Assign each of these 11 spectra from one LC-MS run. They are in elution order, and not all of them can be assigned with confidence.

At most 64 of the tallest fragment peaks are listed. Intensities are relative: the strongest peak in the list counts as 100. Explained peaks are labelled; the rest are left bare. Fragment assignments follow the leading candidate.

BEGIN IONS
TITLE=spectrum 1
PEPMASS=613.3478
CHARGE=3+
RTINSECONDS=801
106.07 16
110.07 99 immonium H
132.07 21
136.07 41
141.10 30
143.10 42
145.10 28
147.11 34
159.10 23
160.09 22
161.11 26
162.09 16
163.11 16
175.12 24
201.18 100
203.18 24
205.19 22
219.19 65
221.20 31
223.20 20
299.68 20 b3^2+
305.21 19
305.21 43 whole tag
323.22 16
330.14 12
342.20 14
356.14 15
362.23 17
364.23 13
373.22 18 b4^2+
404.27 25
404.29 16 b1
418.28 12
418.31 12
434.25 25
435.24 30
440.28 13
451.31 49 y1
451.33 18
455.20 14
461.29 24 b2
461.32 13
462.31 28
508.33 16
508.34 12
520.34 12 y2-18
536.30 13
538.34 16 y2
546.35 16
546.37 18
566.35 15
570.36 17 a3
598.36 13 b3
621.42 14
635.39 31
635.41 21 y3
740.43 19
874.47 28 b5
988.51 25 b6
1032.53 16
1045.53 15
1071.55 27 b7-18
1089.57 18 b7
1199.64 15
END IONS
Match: [iTRAQ8plex]-VGHFENTIPSK[iTRAQ8plex] with an M+1 precursor, probability 98%

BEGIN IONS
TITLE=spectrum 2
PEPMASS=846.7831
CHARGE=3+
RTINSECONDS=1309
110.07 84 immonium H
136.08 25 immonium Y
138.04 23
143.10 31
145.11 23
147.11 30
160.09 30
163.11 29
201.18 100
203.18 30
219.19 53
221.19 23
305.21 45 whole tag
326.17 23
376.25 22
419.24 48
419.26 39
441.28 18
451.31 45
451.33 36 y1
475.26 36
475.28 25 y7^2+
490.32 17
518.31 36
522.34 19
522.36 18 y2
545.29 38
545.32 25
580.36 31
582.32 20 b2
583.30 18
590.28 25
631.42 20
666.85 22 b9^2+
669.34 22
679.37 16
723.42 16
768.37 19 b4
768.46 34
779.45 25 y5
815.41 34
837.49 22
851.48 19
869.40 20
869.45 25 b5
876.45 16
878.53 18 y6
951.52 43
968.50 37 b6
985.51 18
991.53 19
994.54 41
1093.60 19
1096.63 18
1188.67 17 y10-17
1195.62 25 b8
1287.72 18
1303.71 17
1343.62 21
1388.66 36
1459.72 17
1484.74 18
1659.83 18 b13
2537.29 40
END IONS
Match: [iTRAQ8plex]-NYADTVVQHAGQAVAEGAK[iTRAQ8plex] with an M+1 precursor, probability 80%; else [iTRAQ8plex]-NYADTVVQHAGQ[Deamidated]AVAEGAK[iTRAQ8plex], probability 20%

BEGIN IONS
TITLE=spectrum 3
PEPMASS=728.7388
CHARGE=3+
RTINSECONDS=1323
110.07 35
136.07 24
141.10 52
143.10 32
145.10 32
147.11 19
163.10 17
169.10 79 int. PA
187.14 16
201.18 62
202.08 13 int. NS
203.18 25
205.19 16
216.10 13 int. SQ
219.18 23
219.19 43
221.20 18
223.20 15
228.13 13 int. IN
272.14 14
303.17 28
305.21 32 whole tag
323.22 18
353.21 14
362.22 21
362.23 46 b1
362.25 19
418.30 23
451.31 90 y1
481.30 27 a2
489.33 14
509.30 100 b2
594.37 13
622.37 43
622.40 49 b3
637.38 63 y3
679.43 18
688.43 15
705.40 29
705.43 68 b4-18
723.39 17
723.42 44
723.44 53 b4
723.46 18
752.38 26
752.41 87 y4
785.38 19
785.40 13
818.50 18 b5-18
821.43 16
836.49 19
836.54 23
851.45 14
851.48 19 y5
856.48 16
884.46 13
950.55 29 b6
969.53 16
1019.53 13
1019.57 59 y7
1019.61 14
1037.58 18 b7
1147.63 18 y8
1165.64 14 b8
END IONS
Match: [iTRAQ8plex]-GFLTINSQPAVN[Deamidated]GEK[iTRAQ8plex], probability 99%

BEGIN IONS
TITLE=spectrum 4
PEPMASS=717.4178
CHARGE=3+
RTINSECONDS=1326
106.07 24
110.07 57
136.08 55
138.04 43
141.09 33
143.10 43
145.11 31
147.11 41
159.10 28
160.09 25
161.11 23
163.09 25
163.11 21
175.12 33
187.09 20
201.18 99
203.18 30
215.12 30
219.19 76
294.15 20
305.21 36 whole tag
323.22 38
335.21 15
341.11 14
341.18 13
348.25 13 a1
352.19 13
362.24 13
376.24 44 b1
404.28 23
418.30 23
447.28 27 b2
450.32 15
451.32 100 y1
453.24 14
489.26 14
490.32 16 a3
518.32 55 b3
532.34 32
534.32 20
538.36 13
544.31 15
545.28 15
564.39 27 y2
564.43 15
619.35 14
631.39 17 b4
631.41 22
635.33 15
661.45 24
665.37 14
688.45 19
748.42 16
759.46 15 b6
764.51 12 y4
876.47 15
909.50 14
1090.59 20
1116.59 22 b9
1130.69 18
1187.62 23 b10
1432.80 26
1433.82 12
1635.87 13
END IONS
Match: [iTRAQ8plex]-AAAIGANN[Deamidated]QAAQSILK[iTRAQ8plex], probability 45%; else [iTRAQ8plex]-AAAIGAN[Deamidated]NQAAQSILK[iTRAQ8plex], probability 30%; else [iTRAQ8plex]-AAAIGANNQ[Deamidated]AAQSILK[iTRAQ8plex], probability 20%

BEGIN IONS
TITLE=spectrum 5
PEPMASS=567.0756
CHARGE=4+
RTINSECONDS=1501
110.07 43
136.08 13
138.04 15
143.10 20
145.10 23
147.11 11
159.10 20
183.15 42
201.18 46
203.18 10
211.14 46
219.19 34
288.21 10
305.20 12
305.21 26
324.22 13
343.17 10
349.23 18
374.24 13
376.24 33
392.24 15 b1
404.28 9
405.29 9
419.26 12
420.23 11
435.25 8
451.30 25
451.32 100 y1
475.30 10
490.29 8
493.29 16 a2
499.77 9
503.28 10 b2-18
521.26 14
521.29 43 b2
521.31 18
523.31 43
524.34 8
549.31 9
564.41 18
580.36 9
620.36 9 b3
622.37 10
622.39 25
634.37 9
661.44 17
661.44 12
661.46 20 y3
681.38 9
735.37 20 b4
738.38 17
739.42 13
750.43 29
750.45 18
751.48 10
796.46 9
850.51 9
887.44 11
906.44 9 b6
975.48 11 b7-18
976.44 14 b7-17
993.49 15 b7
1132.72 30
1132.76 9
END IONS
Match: [iTRAQ8plex]-SEVDNGSPIIISSPLK[iTRAQ8plex] with an M+1 precursor, probability 90%; else [iTRAQ8plex]-SEVDN[Deamidated]GSPIIISSPLK[iTRAQ8plex], probability 10%

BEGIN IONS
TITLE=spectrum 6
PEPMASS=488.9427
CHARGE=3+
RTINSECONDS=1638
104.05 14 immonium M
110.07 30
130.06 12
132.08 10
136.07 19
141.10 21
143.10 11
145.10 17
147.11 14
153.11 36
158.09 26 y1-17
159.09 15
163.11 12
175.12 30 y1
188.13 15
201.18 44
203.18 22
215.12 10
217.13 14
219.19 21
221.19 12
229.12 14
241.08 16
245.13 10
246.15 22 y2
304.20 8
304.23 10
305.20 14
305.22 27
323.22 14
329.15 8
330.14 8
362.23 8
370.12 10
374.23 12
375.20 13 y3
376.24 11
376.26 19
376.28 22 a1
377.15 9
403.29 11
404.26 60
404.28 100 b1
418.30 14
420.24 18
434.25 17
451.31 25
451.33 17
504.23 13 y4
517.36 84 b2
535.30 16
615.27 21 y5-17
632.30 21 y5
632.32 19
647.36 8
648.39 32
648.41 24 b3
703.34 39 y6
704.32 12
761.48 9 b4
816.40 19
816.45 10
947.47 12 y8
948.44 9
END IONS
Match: [iTRAQ8plex]-VIMLAQEEAR with an M+1 precursor, probability 99%

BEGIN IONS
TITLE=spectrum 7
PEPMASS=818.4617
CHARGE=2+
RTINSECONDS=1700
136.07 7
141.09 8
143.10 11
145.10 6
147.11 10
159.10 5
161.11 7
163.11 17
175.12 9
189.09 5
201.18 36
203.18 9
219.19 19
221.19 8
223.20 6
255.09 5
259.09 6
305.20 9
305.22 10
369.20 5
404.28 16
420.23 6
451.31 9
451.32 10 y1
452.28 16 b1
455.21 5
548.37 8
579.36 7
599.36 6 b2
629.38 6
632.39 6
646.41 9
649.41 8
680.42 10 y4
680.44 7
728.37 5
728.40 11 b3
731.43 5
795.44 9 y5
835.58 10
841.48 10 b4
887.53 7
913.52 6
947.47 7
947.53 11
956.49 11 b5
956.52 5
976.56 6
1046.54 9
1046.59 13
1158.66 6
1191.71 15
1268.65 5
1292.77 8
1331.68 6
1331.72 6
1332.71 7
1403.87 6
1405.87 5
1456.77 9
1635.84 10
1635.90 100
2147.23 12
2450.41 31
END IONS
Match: [iTRAQ8plex]-FFELN[Deamidated]TGAK[iTRAQ8plex], probability 70%

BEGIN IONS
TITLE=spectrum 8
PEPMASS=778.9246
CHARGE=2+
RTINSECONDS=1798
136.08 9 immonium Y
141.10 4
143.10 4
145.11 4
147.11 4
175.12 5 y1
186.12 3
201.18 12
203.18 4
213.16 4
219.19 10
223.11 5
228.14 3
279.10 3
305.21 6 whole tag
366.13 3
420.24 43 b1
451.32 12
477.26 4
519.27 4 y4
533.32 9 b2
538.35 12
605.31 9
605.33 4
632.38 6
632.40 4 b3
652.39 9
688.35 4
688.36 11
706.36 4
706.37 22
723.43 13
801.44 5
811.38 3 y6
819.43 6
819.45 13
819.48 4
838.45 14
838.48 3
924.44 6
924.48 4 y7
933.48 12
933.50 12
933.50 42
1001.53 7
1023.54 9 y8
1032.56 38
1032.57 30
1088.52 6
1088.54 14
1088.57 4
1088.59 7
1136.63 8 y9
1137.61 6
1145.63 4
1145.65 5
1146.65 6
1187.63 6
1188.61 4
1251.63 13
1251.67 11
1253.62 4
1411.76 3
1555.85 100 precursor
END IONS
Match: [iTRAQ8plex]-DLVIYEMNVR with an M+1 precursor, probability 75%

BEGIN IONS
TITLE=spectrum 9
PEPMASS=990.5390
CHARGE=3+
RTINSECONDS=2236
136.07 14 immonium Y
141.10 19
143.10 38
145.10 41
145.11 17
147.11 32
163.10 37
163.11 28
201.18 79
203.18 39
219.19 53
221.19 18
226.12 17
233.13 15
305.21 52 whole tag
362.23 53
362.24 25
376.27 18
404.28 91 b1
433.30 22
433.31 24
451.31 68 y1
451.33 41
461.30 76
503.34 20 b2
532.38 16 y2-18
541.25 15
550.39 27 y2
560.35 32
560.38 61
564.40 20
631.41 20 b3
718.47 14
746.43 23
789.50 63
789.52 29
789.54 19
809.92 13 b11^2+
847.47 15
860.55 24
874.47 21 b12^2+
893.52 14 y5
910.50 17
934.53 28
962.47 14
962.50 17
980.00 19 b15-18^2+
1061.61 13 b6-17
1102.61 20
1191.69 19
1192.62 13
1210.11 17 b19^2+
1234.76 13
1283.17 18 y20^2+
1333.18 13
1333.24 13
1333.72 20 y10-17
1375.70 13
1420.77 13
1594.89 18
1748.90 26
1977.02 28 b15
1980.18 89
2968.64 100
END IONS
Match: [iTRAQ8plex]-VVQQYRPGWEAEAASVVEDVK[iTRAQ8plex] with an M+1 precursor, probability 75%

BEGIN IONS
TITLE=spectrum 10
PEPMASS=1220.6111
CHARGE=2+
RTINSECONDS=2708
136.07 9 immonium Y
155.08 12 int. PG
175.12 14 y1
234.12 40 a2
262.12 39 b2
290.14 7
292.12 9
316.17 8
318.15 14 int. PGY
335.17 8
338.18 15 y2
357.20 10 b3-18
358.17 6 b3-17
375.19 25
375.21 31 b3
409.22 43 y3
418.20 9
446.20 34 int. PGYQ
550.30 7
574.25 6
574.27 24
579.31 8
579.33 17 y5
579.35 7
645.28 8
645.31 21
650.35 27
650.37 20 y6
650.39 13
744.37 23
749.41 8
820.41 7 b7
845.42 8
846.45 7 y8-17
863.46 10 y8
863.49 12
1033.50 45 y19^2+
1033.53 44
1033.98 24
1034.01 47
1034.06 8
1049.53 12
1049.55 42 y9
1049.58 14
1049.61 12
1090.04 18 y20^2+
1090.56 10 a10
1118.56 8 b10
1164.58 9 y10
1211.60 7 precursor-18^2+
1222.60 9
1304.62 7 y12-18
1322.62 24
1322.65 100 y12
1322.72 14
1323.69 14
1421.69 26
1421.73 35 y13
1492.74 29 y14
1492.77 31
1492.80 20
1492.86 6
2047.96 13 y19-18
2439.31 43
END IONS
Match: NFLPGYQQAVTGDWNVAGIAYR, probability 99%

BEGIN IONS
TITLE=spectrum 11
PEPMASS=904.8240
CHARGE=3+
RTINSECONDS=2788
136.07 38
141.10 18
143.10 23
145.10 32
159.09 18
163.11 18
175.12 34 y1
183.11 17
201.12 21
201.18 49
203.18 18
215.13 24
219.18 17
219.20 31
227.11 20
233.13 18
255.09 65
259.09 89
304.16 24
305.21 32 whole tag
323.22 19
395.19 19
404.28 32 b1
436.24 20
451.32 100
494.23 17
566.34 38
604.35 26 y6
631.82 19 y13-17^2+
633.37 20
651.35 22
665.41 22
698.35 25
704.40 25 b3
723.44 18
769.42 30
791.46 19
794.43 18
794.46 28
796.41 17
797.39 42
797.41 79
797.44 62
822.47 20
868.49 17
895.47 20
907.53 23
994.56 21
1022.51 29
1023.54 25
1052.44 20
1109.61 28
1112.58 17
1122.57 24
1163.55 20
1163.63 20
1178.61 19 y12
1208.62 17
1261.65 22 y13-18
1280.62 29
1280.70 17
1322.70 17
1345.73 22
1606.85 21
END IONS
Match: [iTRAQ8plex]-VNWPLYQNITSSSIEAASITGR with an M+1 precursor, probability 20%; else [iTRAQ8plex]-NVEM[Oxidation]LK[iTRAQ8plex]QHMELSMSVRR, probability 10%

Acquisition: Sample: Arachis hypogaea. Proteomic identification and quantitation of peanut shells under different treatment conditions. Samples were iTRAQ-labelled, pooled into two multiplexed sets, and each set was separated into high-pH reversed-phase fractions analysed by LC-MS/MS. Protein digestion was performed with trypsin. Note that the instrument was TripleTOF 5600.